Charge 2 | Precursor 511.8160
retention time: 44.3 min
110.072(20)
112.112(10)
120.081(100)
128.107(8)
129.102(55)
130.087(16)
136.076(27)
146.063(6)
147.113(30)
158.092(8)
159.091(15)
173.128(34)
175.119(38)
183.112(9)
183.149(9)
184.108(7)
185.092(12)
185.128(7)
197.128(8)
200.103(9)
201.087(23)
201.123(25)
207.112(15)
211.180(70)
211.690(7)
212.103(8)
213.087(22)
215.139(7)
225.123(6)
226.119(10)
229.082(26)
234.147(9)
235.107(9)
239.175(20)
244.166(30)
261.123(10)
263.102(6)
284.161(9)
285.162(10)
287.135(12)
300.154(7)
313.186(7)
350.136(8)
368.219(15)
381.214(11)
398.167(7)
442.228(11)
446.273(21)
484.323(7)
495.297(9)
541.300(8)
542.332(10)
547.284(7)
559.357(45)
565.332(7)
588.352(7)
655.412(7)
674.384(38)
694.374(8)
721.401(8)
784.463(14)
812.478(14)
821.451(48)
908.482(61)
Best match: [Delta:H(2)C(2)]-LVEIAQVPK (85%)
PTMs: an acetaldehyde adduct on the N-terminus
Matched intensity: 24%
Organism: Homo sapiens
Precursor neutral mass: 1021.617 Da
Residues whose order the peaks leave open: L1-V2, A5-V7
Annotated peaks:
| m/z | ion |
|---|---|
| 147.113 | y1 |
| 244.166 | y2 |
| 542.332 | y5 |
| 655.412 | y6 |
| 784.463 | y7 |
| 239.175 | b2 |
| 368.219 | b3 |
| 129.102 | y1-18 |
| 130.087 | y1-17 |
| 112.112 | a1 |
| 211.180 | a2 |

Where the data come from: Sample origin: Homo sapiens. Conditions of this sample: extract: 3-10 kDa ultrafiltration fraction. The proteins underwent trypsin digestion. Instrument = Orbitrap Fusion Lumos; fragmentation = HCD.